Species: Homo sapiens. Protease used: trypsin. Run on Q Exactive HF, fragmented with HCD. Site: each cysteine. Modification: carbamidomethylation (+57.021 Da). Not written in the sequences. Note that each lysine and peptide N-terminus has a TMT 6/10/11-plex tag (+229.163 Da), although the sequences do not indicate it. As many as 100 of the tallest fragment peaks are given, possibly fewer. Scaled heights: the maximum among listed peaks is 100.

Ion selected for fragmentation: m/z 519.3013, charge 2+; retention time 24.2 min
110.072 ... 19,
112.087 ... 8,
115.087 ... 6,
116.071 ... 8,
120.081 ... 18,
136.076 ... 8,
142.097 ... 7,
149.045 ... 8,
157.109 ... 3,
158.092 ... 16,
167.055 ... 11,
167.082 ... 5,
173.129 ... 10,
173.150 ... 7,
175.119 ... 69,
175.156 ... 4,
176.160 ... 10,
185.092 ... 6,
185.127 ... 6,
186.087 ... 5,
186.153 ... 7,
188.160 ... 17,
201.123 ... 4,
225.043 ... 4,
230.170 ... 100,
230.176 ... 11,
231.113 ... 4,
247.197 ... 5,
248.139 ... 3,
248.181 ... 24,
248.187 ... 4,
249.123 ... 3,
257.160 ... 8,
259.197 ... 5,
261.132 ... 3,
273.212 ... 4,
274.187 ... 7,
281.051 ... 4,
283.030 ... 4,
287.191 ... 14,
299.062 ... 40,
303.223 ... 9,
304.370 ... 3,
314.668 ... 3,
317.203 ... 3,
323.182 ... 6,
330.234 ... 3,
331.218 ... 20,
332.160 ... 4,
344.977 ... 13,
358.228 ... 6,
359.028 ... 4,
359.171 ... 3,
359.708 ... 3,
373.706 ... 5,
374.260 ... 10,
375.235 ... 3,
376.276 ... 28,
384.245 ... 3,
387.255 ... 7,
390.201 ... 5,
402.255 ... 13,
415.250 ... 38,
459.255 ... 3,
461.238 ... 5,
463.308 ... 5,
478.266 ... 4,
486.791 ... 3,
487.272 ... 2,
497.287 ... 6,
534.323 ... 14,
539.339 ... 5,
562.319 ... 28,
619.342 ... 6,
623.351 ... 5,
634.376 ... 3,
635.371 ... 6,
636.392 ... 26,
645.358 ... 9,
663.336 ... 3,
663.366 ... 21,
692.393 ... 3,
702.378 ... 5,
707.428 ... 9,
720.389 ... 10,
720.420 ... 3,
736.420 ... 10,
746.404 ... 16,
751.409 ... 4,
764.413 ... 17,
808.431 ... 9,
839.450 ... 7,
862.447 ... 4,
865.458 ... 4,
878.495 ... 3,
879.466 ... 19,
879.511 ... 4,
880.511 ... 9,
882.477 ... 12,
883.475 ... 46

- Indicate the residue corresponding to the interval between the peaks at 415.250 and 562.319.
  It works out to 147.069, which fits phenylalanine (F) (residue mass 147.068).

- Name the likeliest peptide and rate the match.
  GQFTTVR 0.99

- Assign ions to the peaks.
  175.12: y_1; 274.19: y_2; 375.24: y_3; 623.35: y_5; 751.41: y_6; 287.19: b_1; 415.25: b_2; 562.32: b_3; 663.37: b_4; 764.41: b_5; 157.11: y_1-H2O; 158.09: y_1-NH3; 257.16: y_2-NH3; 459.26: y_4-NH3; 645.36: b_4-H2O; 746.40: b_5-H2O; 259.20: a_1; 387.26: a_2; 534.32: a_3; 635.37: a_4; 736.42: a_5; 112.09: immonium R-NH3; 120.08: immonium F; 230.17: intact tag

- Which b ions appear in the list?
  b1, b2, b3, b4 and b5.

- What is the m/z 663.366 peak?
  That's b_4 at m/z 663.366, in other words the first 4 residues (GQFT), charge 1+.

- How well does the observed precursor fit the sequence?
  The calculated value is m/z 519.3007, and the resulting error is +1.2 ppm.